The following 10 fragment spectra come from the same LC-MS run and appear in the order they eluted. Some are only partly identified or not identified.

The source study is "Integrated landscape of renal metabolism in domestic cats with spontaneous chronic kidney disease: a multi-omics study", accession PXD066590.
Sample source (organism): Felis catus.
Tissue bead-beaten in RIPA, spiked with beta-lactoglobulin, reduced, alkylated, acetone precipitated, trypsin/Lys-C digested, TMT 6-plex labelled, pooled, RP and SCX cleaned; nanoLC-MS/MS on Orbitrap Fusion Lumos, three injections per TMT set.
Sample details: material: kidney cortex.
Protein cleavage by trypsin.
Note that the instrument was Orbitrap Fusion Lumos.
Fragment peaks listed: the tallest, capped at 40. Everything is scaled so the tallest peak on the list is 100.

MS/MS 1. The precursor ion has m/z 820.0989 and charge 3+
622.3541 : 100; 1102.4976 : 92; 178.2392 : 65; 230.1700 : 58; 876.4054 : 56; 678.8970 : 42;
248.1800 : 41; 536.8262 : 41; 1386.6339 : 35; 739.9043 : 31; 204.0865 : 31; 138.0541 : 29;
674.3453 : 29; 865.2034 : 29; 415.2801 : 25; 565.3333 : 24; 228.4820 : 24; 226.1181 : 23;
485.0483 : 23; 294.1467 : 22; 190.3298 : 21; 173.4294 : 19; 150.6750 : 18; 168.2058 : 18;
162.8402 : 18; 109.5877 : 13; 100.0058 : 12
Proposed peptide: (+229.16)-K(+229.16)EIQN(+0.98)GNLPESDSESVPR, probability 90%
Explained peaks: tag ion 230.17 | b3^2+ 415.28 | b5^2+ 536.83 | b6^2+ 565.33 | b7^2+ 622.35 | y6 674.35 | b8^2+ 678.90 | y8 876.41 | y10 1102.50 | y13 1386.63

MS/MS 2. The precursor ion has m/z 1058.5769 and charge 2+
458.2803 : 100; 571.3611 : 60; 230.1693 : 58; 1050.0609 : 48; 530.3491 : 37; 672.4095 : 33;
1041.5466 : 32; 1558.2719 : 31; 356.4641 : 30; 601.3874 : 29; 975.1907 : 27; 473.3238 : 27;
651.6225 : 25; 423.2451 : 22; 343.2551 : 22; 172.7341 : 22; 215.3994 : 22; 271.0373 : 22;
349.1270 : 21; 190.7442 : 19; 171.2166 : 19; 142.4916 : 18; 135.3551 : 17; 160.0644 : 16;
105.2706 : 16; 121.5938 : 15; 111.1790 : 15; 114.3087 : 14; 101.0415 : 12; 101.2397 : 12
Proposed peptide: (+229.16)-LDITPNSGTTGNNAGPK(+229.16) via the M+1 peak, probability 90%
Explained peaks: tag ion 230.17 | b1 343.26 | b2 458.28 | y2 473.32 | y3 530.35 | b3 571.36 | y4 601.39 | b4 672.41

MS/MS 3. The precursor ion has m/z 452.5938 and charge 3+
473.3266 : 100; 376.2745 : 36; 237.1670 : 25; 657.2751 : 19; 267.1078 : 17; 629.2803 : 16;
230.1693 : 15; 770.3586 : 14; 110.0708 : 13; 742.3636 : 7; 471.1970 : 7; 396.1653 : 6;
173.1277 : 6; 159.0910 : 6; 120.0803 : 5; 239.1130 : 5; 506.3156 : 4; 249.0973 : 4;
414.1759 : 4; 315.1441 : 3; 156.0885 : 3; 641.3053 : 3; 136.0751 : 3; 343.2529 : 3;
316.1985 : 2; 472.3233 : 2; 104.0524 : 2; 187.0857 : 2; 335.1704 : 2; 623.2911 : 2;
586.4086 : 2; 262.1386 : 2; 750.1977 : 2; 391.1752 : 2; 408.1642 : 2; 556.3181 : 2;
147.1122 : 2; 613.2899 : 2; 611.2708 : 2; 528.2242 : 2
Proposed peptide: HEFGWLLPK(+229.16), probability 99%
Explained peaks: imm H 110.07 | imm F 120.08 | imm W 159.09 | tag ion 230.17 | y2^2+ 237.17 | a2 239.11 | b2-18 249.10 | b2 267.11 | y1 376.27 | FGW internal 391.18 | b3-18 396.17 | b3 414.18 | b4 471.20 | y2 473.33 | y3 586.41 | a5 629.28 | b5 657.28 | a6 742.36 | b6 770.36

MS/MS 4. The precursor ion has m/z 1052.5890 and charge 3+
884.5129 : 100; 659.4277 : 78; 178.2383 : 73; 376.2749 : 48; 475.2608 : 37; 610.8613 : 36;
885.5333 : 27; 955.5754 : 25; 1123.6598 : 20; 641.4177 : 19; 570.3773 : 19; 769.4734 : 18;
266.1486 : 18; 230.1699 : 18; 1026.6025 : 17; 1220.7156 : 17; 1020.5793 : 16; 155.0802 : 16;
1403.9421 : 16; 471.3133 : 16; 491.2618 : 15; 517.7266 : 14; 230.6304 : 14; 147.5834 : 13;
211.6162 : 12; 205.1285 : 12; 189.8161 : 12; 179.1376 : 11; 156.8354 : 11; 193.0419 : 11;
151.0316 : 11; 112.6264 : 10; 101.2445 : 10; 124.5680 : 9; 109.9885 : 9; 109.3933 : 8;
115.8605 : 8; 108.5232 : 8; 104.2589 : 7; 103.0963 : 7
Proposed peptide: (+229.16)-IQVAQDPSINLVEGSPGPPAAPQPSVK(+229.16) via the M+1 peak, probability 90%
Explained peaks: PG internal 155.08 | tag ion 230.17 | PPA internal 266.15 | y1 376.27 | b2 471.31 | PGPPAA internal 491.26 | b3 570.38 | y10^2+ 610.86 | b4 641.42 | y4 659.43 | b5 769.47 | y7 955.58 | y8 1026.60 | y9 1123.66 | y10 1220.72

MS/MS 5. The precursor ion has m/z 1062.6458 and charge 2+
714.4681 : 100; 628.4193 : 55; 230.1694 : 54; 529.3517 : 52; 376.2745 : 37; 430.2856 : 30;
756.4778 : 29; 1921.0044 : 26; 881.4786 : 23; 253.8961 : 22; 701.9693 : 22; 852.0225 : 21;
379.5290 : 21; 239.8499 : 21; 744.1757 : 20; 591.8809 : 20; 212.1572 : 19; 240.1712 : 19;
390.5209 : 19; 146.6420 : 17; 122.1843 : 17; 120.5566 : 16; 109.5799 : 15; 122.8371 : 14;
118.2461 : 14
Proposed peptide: (+229.16)-VTVVAGPSQDIIPQLK(+229.16) via the M+1 peak, probability 90%
Explained peaks: tag ion 230.17 | y1 376.27 | b2 430.29 | b3 529.35 | b4 628.42 | y4 714.47 | b6 756.48

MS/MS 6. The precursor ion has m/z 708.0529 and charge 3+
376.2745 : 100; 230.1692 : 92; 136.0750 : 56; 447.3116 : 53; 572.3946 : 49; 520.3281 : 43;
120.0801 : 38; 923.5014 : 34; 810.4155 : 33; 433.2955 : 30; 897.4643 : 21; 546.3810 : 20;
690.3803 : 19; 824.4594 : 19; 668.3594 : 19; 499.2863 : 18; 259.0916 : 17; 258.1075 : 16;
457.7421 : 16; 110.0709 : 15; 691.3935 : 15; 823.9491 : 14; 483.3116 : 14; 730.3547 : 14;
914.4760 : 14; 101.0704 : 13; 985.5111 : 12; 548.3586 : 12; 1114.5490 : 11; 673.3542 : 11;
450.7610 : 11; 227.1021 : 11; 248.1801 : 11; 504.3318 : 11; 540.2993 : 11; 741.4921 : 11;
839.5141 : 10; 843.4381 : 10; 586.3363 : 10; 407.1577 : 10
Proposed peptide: (+229.16)-N(+0.98)QEQLAAELAEFTAK(+229.16), probability 85%; or (+229.16)-NQEQ(+0.98)LAAELAEFTAK(+229.16), probability 5%; or (+229.16)-NQ(+0.98)EQLAAELAEFTAK(+229.16), probability 5%
Too few site-determining ions to place the modification firmly.
Explained peaks, assuming the first: imm Q 101.07 | imm F 120.08 | tag ion 230.17 | y1 376.27 | y2 447.31 | y3 548.36 | b4 730.35 | b5 843.44 | b6 914.48 | b7 985.51 | b8 1114.55

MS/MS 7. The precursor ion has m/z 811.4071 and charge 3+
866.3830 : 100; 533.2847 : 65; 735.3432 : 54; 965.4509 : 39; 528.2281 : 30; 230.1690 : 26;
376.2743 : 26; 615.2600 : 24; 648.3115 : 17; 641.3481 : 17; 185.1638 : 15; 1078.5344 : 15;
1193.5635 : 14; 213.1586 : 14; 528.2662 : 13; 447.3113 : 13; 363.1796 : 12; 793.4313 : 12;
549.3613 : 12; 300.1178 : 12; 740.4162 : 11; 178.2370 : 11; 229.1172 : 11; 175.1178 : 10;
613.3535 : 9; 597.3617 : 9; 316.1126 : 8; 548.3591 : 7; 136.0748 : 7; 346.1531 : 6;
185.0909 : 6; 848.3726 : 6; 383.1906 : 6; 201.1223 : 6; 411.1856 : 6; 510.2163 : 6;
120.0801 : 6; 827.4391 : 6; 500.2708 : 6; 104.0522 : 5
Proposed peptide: LVEEGIVSPSDLDLVMSDGLGMR, probability 99%
Explained peaks: imm M 104.05 | y1 175.12 | SP internal 185.09 | a2 185.16 | VE-28 internal 201.12 | b2 213.16 | VE internal 229.12 | PSD internal 300.12 | EEG internal 316.11 | y3-17 346.15 | y3 363.18 | a5 500.27 | PSDLD internal 528.23 | b5 528.27 | y5 533.28 | a6 613.35 | b6 641.35 | y6 648.31 | y7 735.34 | b7 740.42 | y8-18 848.37 | y8 866.38 | y9 965.45 | y10 1078.53 | y11 1193.56

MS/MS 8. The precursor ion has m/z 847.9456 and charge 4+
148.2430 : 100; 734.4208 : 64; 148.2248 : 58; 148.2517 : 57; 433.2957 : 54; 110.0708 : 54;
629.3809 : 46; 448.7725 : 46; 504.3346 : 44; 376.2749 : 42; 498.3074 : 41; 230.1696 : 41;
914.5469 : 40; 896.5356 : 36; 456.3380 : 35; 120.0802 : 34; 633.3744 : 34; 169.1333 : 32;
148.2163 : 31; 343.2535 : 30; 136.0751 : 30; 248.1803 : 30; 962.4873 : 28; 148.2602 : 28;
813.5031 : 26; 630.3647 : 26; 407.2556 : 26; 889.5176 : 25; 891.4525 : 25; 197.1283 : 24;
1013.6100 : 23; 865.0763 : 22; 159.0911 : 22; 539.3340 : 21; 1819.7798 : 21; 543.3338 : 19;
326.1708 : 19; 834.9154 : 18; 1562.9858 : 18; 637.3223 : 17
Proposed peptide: (+229.16)-ALQSLATVFSSSGYQGETDLNAAITEAGK(+229.16) via the M+1 peak, probability 50%; or (+229.16)-ALQSLATVFSSSGYQGETDLN(+0.98)AAITEAGK(+229.16), probability 35%; or (+229.16)-ALQSLATVFSSSGYQ(+0.98)GETDLNAAITEAGK(+229.16), probability 5%
A deamidated peptide is hard to tell from a heavier isotope of the unmodified one.
Explained peaks, assuming the first: imm F 120.08 | imm Y 136.08 | tag ion 230.17 | y1 376.27 | y2 433.30 | y3 504.33 | b4 629.38 | y4 633.37 | y5 734.42 | b6 813.50 | b7-18 896.54 | b7 914.55 | b8 1013.61

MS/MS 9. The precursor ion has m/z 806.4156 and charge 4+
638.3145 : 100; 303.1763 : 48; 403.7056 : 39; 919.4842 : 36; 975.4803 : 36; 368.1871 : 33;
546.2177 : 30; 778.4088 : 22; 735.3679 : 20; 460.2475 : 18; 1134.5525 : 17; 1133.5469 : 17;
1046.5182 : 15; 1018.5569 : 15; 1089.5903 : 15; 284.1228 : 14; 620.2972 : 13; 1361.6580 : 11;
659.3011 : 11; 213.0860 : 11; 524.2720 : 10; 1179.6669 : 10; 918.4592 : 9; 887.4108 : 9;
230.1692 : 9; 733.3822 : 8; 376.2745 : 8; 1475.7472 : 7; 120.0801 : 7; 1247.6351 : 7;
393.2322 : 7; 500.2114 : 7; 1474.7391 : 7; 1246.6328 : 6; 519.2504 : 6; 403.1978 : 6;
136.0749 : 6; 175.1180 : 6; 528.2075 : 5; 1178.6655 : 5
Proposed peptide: (+229.16)-YMNPAIVAPDAFDIIDLSAGGQLTTDQR via the M+1 peak, probability 99%
Explained peaks: imm F 120.08 | imm Y 136.07 | y1 175.12 | PD internal 213.09 | tag ion 230.17 | APD internal 284.12 | y2 303.18 | b1 393.23 | y4 519.25 | b2 524.27 | PDAFD internal 546.22 | y5 620.30 | b3 638.31 | PDAFDI internal 659.30 | y6 733.38 | b4 735.37 | y8 918.46 | b6 919.48 | y9 975.48 | b7 1018.56 | y10 1046.52 | b8 1089.59 | y11 1133.55 | y11 isotope 1134.55 | y12 1246.63 | y12 isotope 1247.64 | y13 1361.66 | y14 1474.74 | y14 isotope 1475.75

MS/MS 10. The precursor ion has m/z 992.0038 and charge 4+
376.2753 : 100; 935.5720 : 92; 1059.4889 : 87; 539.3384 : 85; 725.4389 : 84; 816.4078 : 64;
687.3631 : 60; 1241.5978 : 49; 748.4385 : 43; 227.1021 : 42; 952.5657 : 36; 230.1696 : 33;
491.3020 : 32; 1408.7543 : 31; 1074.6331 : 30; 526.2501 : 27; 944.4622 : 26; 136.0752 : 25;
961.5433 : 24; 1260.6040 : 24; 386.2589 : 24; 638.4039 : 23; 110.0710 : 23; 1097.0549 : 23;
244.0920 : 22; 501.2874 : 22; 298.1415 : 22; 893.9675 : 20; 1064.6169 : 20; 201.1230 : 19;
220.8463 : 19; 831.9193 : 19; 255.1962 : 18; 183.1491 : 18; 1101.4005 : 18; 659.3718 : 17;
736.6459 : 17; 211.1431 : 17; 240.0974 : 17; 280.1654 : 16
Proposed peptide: (+229.16)-VDGWEQDLSVPEFPEGLEWLNTEEPISVYK(+229.16) via the M+1 peak, probability 90%
Explained peaks: imm Y 136.08 | PI-28 internal 183.15 | LS internal 201.12 | PI internal 211.14 | PE internal 227.10 | tag ion 230.17 | QD internal 244.09 | y1 376.28 | b3 501.29 | PEGLE internal 526.25 | y2 539.34 | y3 638.40 | a4 659.37 | b4 687.36 | y4 725.44 | b5 816.41 | y6 935.57 | b6 944.46 | b7 1059.49 | y7 1064.62 | b9-18 1241.60 | y10 1408.75